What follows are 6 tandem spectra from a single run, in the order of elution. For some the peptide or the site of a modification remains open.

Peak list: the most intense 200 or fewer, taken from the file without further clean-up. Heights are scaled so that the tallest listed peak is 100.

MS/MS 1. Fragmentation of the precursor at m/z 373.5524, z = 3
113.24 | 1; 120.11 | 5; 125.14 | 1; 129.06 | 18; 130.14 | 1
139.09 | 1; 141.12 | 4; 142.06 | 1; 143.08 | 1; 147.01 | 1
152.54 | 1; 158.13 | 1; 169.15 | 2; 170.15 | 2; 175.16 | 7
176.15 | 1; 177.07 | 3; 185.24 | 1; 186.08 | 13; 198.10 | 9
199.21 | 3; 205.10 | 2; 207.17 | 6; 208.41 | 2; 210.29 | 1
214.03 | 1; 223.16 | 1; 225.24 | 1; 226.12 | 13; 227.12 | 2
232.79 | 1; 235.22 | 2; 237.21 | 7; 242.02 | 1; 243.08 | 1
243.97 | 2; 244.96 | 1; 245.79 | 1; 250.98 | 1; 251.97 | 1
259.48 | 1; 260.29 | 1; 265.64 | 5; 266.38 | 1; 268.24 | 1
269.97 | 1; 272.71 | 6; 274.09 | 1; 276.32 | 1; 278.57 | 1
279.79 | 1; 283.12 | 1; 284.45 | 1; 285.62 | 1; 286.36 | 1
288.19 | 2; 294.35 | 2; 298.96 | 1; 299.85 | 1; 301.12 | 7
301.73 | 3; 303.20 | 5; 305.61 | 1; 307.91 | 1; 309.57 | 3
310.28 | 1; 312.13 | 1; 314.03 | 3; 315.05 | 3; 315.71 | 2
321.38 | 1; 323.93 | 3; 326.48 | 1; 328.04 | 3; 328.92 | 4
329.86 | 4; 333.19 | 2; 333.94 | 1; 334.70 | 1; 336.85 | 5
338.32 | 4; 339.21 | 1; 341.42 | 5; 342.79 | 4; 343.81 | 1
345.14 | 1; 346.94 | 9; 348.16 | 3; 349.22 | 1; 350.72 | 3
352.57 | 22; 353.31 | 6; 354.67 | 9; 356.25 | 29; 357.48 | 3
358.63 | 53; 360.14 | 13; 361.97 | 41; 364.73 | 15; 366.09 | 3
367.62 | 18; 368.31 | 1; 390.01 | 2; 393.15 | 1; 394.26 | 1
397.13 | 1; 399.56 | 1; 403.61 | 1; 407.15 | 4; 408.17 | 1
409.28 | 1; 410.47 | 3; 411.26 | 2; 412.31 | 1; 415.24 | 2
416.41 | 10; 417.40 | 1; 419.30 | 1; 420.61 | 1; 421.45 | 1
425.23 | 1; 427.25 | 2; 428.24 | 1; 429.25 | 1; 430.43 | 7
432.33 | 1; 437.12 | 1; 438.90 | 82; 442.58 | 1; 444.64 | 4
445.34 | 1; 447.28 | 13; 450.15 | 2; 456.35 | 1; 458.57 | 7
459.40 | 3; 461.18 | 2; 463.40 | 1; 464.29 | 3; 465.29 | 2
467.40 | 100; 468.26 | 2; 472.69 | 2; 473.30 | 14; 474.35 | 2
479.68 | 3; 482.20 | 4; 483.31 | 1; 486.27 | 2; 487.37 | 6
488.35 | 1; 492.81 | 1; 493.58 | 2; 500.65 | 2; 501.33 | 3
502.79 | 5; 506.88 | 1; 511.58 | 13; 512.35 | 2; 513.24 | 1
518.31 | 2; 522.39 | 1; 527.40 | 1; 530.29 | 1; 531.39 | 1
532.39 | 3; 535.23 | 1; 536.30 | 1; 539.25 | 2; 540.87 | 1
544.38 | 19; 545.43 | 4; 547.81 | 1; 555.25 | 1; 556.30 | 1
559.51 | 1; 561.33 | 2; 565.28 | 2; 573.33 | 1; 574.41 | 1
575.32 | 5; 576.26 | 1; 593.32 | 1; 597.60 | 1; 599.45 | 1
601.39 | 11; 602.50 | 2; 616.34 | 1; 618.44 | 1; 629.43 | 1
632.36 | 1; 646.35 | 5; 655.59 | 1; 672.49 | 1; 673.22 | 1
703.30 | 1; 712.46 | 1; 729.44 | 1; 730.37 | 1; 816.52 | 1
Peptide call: GKGFQGAIK(cam)R, moderate, 70%
Assignments: 120.11 [imm(F)], 175.16 [y1+], 186.08 [b2+], 226.12 [b3-NH3+], 354.67 [y9+++], 360.14 [y2+], 367.62 [prec-H2O+++], 438.90 [y7++], 467.40 [y8++], 473.30 [y3+], 474.35 [y3+ isotope], 544.38 [y4+], 545.43 [y4+ isotope], 575.32 [b6+], 576.26 [b6+ isotope], 601.39 [y5+], 602.50 [y5+ isotope], 646.35 [b7+]

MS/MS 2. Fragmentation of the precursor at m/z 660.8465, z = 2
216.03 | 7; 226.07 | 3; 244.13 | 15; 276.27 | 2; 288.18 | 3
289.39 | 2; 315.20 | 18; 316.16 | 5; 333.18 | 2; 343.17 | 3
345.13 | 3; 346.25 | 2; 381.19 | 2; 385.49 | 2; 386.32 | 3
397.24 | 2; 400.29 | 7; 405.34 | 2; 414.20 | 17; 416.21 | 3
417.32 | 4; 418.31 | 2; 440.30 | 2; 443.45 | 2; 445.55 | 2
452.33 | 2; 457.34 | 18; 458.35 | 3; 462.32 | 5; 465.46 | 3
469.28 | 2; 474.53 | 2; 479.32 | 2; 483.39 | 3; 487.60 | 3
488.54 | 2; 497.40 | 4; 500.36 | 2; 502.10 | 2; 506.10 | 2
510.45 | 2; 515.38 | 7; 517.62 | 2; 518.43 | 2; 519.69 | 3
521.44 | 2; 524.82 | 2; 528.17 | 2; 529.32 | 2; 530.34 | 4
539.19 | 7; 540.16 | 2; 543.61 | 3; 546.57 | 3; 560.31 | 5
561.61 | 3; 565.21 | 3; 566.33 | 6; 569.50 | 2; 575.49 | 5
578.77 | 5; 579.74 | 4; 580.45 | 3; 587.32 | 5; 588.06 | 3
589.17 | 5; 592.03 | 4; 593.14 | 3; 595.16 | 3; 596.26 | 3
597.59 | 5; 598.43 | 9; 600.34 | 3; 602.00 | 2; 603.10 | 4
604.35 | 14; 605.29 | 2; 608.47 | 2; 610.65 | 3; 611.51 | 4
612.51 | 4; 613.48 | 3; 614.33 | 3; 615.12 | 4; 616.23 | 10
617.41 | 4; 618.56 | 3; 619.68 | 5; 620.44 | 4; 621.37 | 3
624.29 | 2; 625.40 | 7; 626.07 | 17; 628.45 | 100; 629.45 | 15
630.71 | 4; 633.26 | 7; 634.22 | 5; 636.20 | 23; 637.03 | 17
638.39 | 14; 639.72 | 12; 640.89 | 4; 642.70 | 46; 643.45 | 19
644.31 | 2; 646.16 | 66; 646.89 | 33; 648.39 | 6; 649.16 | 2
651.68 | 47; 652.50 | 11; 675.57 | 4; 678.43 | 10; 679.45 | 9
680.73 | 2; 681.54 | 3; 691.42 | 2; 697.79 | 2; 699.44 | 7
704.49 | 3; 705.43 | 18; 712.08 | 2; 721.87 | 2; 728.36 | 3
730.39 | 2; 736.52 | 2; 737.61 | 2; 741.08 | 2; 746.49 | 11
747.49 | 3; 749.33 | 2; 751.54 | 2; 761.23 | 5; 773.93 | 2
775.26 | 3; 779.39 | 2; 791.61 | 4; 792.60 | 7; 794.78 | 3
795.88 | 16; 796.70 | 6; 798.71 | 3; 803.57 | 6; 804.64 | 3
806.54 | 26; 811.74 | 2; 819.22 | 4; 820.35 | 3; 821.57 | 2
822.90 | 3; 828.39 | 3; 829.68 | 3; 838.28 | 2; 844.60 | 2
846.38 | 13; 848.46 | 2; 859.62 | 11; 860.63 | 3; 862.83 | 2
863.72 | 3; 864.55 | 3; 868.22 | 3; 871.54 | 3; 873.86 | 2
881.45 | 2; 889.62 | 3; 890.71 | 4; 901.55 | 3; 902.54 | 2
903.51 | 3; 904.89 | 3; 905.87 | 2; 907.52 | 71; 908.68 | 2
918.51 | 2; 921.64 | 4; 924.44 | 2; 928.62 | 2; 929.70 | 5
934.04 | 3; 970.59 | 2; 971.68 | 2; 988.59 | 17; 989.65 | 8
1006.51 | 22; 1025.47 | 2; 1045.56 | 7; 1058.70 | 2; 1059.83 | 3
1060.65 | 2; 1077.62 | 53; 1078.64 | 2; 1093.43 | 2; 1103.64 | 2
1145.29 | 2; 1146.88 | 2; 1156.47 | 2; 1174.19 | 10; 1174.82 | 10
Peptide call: FK(cam)EIADEVNAK, weak, 60%; or (cam)-FKEIADEVNAK, very weak, 10%
The site of the modification is ambiguous.
Assignments, taking the likeliest candidate: 315.20 [b2-H2O+ or y3-NH3+], 414.20 [y4-NH3+], 462.32 [b3+], 560.31 [y5+], 628.45 [b5-H2O+], 629.45 [b5-H2O+ isotope], 646.16 [b5+], 651.68 [prec-H2O++], 746.49 [y7+], 747.49 [y7+ isotope], 859.62 [y8+], 860.63 [y8+ isotope], 988.59 [y9+], 989.65 [y9+ isotope], 1174.82 [b10+]

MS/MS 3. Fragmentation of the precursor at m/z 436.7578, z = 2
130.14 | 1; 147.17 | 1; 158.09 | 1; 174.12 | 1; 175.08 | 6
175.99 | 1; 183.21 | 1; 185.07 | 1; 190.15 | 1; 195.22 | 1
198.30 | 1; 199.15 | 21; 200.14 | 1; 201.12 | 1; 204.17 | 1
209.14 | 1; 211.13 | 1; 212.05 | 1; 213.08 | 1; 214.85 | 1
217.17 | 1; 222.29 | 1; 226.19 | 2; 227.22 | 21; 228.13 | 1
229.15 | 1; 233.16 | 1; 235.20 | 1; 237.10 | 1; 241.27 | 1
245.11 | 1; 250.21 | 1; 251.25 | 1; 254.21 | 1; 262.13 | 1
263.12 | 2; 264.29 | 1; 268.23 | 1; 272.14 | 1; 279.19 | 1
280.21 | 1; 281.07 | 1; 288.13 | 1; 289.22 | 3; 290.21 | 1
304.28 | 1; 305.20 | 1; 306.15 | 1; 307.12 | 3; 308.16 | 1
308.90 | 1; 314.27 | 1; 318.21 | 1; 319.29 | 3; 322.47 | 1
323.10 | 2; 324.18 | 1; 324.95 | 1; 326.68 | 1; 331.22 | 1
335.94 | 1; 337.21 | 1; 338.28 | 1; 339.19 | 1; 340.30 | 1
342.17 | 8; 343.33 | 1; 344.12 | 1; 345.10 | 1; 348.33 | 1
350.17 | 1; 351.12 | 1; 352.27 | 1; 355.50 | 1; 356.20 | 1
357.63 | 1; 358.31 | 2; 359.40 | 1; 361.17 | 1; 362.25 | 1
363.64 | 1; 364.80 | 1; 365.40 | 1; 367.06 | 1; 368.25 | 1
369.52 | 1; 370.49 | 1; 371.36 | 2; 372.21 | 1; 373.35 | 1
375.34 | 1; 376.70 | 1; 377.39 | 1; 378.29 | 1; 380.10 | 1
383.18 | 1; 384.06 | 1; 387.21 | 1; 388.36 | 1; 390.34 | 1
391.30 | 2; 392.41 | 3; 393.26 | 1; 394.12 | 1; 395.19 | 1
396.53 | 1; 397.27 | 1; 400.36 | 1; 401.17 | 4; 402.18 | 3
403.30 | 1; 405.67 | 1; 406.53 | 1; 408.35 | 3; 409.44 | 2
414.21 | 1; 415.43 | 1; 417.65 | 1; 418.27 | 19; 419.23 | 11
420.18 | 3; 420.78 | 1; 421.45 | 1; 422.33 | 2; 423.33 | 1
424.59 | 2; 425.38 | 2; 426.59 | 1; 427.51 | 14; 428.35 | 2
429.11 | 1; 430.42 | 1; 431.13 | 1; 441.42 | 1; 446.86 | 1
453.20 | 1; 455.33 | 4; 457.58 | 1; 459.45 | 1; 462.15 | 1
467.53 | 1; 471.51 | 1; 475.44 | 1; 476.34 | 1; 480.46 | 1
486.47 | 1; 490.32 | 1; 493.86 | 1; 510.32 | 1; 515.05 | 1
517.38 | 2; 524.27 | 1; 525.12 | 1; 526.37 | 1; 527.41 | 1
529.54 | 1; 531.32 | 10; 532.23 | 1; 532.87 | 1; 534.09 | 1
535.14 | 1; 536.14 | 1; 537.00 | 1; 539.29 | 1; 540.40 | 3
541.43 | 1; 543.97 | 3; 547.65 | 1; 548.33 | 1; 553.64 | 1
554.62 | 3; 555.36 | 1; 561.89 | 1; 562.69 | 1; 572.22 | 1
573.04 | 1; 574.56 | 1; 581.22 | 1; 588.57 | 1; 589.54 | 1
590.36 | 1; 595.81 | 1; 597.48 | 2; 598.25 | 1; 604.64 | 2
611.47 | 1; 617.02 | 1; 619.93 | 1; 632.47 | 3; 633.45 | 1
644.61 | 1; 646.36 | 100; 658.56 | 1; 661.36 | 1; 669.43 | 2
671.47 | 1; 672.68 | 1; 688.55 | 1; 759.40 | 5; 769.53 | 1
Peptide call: no reliable match

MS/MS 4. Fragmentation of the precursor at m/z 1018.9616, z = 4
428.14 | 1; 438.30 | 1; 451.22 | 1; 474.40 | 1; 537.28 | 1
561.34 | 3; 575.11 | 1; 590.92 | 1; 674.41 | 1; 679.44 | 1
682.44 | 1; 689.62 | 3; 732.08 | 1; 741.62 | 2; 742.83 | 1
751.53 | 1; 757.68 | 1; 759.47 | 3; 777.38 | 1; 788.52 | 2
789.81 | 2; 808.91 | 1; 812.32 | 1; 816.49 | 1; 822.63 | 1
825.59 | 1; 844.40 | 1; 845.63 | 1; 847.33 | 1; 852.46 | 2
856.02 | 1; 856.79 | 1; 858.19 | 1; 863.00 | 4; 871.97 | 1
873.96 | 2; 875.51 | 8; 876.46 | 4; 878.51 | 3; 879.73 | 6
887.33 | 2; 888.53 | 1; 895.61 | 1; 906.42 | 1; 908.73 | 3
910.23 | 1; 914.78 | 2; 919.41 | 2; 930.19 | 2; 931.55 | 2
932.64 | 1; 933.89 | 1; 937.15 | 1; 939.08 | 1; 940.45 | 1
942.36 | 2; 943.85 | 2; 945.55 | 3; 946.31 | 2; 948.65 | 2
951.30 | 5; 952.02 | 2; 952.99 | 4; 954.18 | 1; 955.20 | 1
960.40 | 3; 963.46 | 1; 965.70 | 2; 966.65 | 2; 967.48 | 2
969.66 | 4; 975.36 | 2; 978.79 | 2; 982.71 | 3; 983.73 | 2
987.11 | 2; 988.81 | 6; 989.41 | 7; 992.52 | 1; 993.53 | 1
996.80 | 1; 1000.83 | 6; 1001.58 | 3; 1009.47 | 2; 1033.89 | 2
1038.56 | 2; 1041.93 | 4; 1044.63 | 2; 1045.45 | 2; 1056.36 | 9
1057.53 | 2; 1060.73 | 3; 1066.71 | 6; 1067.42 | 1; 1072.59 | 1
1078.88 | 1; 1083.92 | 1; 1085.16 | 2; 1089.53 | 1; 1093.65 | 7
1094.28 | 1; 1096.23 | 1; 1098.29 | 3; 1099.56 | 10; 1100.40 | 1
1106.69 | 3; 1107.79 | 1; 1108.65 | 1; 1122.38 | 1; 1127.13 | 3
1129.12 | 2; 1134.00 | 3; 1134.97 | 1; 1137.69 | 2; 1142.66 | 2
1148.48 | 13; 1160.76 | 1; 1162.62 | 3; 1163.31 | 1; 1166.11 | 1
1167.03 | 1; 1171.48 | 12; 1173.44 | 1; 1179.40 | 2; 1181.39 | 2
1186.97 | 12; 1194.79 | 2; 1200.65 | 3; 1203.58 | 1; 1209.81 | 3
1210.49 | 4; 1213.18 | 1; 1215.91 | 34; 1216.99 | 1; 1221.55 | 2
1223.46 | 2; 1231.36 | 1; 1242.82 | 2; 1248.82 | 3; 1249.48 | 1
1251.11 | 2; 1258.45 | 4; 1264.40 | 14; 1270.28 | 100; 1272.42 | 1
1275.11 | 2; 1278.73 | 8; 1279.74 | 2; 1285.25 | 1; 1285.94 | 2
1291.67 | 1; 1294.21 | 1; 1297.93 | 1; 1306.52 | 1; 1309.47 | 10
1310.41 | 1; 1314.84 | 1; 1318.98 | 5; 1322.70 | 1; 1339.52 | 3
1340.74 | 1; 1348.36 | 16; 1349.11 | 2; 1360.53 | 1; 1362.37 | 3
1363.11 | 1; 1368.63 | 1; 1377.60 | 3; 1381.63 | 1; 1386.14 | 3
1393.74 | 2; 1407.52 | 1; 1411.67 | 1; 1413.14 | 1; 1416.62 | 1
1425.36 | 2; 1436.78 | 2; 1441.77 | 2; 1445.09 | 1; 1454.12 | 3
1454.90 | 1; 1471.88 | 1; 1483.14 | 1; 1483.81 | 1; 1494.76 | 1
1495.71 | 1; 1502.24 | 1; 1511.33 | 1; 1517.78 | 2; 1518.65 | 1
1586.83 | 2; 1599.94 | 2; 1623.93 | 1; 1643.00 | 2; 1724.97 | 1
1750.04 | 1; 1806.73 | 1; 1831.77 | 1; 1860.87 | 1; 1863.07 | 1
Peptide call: TYYSDFESDIKSPNTEIYQHEM(ox)PGGQYSNLSQQAK isolated at M+1, very weak, 35%; or TYYSDFESDIKSPNTEIYQ(deam)HEM(ox)PGGQYSNLSQQAK, very weak, 25%; or TYYSDFESDIKSPN(deam)TEIYQHEM(ox)PGGQYSNLSQQAK, very weak, 25%; or TYYSDFESDIKSPNTEIYQHEMP(ox)GGQYSNLSQQAK isolated at M+1, very weak, 10%
Assignments, taking the likeliest candidate: 561.34 [y5+], 788.52 [y7+], 875.51 [y8+], 876.46 [y8+ isotope], 975.36 [b8-H2O+], 1038.56 [y9+], 1056.36 [y28+++], 1098.29 [y19++], 1099.56 [y29+++], 1148.48 [y30+++ or y10-H2O+], 1162.62 [y20++], 1171.48 [b30+++], 1186.97 [y31+++], 1215.91 [y32+++], 1221.55 [b10+], 1223.46 [y11+], 1264.40 [y33-NH3+++ or y33-H2O+++], 1270.28 [y22++], 1309.47 [b34+++ or y23-H2O++], 1348.36 [b22++], 1362.37 [y24++], 1377.60 [y13+]

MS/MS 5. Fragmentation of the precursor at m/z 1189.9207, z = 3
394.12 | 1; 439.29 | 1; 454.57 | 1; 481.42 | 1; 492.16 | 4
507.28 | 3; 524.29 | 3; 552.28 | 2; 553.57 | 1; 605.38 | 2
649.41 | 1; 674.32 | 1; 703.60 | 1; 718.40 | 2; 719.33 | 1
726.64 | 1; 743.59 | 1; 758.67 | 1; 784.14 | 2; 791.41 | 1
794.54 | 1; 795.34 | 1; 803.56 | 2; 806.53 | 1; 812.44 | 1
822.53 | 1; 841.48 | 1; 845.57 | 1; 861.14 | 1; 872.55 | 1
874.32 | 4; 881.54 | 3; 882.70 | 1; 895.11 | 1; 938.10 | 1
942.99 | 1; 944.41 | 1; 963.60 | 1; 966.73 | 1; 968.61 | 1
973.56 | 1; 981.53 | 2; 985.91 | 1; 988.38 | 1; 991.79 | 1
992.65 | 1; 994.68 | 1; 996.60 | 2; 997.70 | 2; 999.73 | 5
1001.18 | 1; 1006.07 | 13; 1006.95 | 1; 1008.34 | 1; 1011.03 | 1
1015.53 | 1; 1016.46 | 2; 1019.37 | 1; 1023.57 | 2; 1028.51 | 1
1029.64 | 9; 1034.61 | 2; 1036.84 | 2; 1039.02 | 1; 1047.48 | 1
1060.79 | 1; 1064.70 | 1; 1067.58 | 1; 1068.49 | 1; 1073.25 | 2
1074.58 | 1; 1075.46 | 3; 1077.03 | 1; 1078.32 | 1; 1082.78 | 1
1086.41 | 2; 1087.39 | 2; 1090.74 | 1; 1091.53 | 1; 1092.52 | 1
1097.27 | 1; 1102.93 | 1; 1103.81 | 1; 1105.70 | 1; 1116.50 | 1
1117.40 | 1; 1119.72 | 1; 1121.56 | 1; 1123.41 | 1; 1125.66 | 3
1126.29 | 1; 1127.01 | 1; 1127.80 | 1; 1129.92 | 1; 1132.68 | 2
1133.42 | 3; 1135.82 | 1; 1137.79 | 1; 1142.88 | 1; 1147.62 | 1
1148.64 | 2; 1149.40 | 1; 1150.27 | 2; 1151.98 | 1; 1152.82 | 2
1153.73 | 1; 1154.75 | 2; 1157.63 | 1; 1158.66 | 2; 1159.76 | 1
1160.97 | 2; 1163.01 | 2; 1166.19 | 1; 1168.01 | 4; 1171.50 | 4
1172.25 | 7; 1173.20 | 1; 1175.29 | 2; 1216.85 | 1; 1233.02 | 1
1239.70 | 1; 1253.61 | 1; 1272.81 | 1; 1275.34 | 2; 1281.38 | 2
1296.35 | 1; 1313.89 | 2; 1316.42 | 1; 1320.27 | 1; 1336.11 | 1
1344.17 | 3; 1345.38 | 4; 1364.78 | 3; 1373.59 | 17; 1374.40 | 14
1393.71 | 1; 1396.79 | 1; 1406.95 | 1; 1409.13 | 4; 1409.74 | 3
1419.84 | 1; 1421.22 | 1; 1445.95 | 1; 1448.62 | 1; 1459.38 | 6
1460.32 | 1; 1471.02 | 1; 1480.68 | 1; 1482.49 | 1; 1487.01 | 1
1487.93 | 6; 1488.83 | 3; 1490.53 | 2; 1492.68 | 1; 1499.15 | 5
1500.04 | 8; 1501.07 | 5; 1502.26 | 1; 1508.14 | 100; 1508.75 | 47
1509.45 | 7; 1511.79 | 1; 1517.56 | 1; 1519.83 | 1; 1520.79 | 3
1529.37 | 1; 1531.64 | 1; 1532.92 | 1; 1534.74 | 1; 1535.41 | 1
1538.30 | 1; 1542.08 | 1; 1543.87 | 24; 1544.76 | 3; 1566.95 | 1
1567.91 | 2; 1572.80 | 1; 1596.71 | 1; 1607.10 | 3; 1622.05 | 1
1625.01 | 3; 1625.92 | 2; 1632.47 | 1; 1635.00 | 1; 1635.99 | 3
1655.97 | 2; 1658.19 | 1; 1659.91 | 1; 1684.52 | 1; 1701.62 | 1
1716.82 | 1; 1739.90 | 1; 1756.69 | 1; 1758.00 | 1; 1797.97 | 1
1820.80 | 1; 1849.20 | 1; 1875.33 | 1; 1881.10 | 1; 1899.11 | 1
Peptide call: LGFYAPTAGQEASQ(deam)LSSQYALEKEDYILPGYR isolated at M+1, moderate, 75%; or LGFYAPTAGQEASQLSSQ(deam)YALEKEDYILPGYR isolated at M+1, very weak, 10%
Assignments, taking the likeliest candidate: 492.16 [y4+], 524.29 [a5+], 605.38 [y5+], 881.54 [y7+], 882.70 [y7+ isotope], 1006.07 [y27+++], 1029.64 [y28+++], 1073.25 [y18++], 1125.66 [y9+], 1148.64 [b22-H2O++], 1345.38 [y23++], 1373.59 [y24++], 1409.13 [y25++], 1499.15 [y27-H2O++], 1508.14 [y27++], 1543.87 [y28++]

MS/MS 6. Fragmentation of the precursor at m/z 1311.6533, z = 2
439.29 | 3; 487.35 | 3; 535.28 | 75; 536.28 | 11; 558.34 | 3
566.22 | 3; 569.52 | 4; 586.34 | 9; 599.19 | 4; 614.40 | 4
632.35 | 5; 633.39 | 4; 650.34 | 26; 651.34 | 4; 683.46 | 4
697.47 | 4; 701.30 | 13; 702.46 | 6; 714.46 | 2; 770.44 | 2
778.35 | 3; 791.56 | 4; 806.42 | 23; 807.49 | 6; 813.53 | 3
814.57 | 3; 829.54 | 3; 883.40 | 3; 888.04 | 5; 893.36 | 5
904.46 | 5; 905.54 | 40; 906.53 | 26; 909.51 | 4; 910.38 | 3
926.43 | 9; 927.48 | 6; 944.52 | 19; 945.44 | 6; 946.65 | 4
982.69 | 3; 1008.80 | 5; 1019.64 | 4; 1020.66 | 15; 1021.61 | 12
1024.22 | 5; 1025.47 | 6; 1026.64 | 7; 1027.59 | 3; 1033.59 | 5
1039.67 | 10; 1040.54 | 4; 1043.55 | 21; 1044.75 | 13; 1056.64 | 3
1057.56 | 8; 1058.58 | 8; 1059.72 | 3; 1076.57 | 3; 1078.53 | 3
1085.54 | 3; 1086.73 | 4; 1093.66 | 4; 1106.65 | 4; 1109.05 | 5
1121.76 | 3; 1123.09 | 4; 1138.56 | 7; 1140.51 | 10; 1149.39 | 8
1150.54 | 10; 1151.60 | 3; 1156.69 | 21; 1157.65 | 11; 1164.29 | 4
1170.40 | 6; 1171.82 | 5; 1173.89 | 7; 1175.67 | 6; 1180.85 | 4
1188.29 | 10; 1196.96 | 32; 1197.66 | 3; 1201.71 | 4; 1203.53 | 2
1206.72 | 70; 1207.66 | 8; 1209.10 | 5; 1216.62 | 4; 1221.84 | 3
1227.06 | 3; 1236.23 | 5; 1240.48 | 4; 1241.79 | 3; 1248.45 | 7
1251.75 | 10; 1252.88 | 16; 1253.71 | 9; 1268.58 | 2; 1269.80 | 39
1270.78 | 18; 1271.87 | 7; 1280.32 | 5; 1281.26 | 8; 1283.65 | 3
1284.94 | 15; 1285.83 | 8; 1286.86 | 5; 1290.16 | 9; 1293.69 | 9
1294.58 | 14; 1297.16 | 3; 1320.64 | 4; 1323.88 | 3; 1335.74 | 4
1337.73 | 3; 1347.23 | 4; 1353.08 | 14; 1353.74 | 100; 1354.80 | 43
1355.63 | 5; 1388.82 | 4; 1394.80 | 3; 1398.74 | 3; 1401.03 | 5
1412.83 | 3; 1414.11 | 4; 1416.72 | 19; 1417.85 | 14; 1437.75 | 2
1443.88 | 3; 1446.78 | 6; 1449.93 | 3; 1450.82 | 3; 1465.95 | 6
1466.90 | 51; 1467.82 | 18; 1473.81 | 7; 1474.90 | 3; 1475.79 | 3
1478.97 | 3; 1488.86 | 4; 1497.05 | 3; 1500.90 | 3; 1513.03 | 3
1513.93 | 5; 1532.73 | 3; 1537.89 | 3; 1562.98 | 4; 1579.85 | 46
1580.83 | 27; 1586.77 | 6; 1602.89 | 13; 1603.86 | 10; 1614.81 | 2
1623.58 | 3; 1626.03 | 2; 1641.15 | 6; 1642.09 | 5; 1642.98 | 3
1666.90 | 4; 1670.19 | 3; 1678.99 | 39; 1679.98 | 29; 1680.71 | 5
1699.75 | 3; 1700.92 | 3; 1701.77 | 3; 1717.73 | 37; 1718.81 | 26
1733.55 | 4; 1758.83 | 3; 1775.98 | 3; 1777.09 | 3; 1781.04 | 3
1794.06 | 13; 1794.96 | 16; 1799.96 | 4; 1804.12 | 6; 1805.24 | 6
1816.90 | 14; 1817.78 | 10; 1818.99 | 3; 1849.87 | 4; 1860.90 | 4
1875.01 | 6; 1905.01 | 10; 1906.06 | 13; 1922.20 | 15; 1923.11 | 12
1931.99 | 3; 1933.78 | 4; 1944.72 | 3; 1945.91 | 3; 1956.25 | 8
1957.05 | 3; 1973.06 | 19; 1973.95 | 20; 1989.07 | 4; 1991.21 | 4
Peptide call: TELKNDQDVLIFGEDVGVN(deam)GGVFR, strong, 95%
Calculated mass: 2621.2973 Da; Precursor error: -2.0 ppm; Matched intensity: 63%; Cleavages seen: 15 of 23; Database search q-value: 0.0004
Assignments: 535.28 [y5+], 536.28 [y5+ isotope], 586.34 [b5+], 632.35 [y6-H2O+], 650.34 [y6+], 651.34 [y6+ isotope], 683.46 [b6-H2O+], 701.30 [b6+], 702.46 [b6+ isotope], 806.42 [y8+], 807.49 [y8+ isotope], 829.54 [b7+], 905.54 [y9+], 906.53 [y9+ isotope], 926.43 [b8-H2O+], 944.52 [b8+], 945.44 [b8+ isotope], 1020.66 [y10+], 1025.47 [b9-H2O+], 1043.55 [b9+], 1138.56 [b10-H2O+], 1156.69 [b10+], 1157.65 [b10+ isotope], 1196.96 [y22++], 1206.72 [y12+], 1207.66 [y12+ isotope], 1241.79 [a11+], 1251.75 [b11-H2O+], 1269.80 [b11+], 1270.78 [b11+ isotope], 1335.74 [y13-H2O+], 1353.74 [y13+], 1354.80 [y13+ isotope], 1398.74 [b12-H2O+], 1416.72 [b12+], 1417.85 [b12+ isotope], 1466.90 [y14+], 1467.82 [y14+ isotope], 1473.81 [b13+], 1474.90 [b13+ isotope], 1579.85 [y15+], 1580.83 [y15+ isotope], 1602.89 [b14+], 1603.86 [b14+ isotope], 1678.99 [y16+], 1679.98 [y16+ isotope], 1700.92 [b15-NH3+], 1701.77 [b15-NH3+ isotope], 1717.73 [b15+], 1718.81 [b15+ isotope], 1775.98 [y17-H2O+], 1777.09 [y17-H2O+ isotope], 1794.06 [y17+], 1794.96 [y17+ isotope], 1799.96 [b16-NH3+], 1816.90 [b16+], 1817.78 [b16+ isotope], 1905.01 [y18-NH3+], 1906.06 [y18-NH3+ isotope], 1973.06 [b18+], 1973.95 [b18+ isotope]

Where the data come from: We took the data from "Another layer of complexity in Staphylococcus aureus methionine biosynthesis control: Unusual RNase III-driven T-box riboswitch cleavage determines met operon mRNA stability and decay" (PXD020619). Sample: Staphylococcus aureus subsp. aureus str. Newman. The proteins underwent trypsin digestion. The spectra were recorded with CID fragmentation. Fragments were measured at unit resolution, so match them within 0.5 m/z.